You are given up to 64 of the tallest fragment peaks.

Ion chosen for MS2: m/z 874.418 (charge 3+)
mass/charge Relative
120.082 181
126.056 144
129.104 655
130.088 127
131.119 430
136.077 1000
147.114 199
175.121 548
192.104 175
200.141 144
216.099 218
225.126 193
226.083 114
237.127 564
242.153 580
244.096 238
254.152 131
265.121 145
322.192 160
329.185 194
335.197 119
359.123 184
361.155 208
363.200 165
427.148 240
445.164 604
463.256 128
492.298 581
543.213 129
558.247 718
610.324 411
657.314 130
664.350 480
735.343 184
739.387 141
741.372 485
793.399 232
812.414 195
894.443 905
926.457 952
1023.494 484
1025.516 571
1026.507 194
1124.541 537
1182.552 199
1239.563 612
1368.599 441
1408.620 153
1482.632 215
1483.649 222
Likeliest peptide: LQSQISSHTEENNQVNAMFQSTK
Posterior probability: 0.90
Alternative assignments: n/a
Modified residues: none | Molecular formula: C108H173N33O41S | Theoretical neutral mass: 2620.2187 Da | Matched intensity: 29% | Observed mass: 2620.232 Da | Order not fixed by the main ion series: L1-Q2, Q4-Q14, S21-T22
Peak annotations:
Imm-F 120.082
y_1-H2O 129.104
y_1-NH3 130.088
y_1 147.114
b_2-NH3 225.126
b_2 242.153
b_3 329.185
y_3 335.197
y_4 463.256
y_5 610.324
y_6 741.372
y_7 812.414
y_8 926.457
y_9 1025.516

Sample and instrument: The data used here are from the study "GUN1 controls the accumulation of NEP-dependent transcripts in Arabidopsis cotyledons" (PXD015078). Species: Arabidopsis thaliana. Experimental condition: strain: Col-0; genotype: wild type; material: seedlings (cotyledons); treatment: lincomycin; time: 6 days after sowing; extract: soluble protein fraction. Digestion of the proteins employed trypsin. Acquisition instrument: Q Exactive.